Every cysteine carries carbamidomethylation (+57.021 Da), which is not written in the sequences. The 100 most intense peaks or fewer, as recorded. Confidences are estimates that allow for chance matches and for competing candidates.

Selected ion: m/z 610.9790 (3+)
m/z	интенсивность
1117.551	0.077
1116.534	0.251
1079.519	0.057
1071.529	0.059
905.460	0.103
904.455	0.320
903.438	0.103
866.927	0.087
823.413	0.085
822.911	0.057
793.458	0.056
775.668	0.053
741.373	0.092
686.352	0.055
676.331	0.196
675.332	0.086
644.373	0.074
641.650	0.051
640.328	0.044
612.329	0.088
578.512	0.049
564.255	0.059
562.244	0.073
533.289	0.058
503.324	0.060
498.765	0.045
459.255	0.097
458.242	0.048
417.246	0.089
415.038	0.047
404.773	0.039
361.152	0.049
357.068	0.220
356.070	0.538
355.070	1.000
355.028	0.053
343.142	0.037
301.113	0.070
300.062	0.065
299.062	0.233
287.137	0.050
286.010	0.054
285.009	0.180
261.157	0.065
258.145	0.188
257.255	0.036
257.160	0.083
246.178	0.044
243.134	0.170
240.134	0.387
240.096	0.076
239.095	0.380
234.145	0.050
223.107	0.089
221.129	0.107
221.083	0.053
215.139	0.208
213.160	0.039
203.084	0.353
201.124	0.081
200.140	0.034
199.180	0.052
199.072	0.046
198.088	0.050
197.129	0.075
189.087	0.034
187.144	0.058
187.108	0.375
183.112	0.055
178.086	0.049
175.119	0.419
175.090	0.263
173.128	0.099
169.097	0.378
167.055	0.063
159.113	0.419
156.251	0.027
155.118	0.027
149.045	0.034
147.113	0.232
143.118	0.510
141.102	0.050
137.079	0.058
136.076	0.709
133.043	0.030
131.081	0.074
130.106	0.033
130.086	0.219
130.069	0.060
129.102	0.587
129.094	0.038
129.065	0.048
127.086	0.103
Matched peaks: 175.119 -> y1 +R, 417.246 -> y3 +LE, 644.373 -> y5 +NI, 904.455 -> y7 +ME, 1116.534 -> y9 +PD, 686.352 -> y11^2+ +VR, 822.911 -> y14^2+ +AMA, 187.108 -> b2 +VS, 258.145 -> b3 +A, 287.137 -> y2-NH3, 169.097 -> b2-H2O, 240.134 -> b3-H2O, 159.113 -> a2, 361.152 -> int SAMA, 823.413 -> y14^2+ 13C, 905.460 -> y7 13C
Putative IDs:
- VSAMAVRPDMENILER | very strong
Mods: none | Formula: C76H131N23O25S2 | Monoisotopic mass: 1829.9128 Da | Explained intensity: 26% | Bonds covered: 8 of 15 | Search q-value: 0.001 | Precursor neutral mass: 1829.915 Da | Order not fixed by the main ion series: V1-S2, M4-A5, V6-R7, P8-D9, M10-E11, N12-I13, L14-E15

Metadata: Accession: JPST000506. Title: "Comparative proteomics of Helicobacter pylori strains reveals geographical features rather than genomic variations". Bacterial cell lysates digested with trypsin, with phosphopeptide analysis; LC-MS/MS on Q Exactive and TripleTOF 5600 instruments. Conditions of this sample: organism: Helicobacter pylori. Proteins were digested with trypsin.